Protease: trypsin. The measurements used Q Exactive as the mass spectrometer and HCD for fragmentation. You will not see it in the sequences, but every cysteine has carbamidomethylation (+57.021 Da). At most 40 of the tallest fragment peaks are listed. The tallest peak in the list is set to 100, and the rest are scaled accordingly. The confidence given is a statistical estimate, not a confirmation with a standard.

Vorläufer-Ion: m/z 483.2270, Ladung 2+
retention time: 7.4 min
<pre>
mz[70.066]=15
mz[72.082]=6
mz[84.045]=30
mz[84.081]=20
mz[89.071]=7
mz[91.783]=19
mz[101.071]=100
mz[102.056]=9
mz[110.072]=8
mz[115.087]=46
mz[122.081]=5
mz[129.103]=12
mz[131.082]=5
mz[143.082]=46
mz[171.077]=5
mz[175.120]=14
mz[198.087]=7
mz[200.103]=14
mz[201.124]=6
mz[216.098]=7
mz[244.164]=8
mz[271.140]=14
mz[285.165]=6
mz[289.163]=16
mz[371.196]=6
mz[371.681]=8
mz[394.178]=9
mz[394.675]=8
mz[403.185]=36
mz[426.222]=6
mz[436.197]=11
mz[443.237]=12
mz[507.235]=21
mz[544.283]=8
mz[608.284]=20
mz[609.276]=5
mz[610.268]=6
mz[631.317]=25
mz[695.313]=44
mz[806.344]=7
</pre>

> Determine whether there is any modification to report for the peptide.
Yes. Modification(s): oxidation on M7.

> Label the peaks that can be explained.
  101.071 immonium Q
  115.087 a2
  143.082 b2
  695.313 y6
  403.185 y7-H2O²⁺
  84.045 immonium Q-NH3
  631.317 y6-CH4SO
  507.235 y4
  608.284 y5
  289.163 y2
  271.140 b3
  175.120 y1
  200.103 int. AQ
  443.237 y4-CH4SO
  436.197 y3
  544.283 y5-CH4SO
  806.344 y7-NH3
  198.087 int. QS-H2O
  216.098 int. QS

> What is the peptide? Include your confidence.
AAQSTAM[Oxidation]NR - confident

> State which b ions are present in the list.
b2 and b3.

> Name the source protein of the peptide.
Vesicle-fusing ATPase (Nsf, P46460), residues 447 to 455.

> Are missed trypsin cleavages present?
No.

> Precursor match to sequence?
Theoretical m/z = 483.2271, thus error = -0.2 ppm.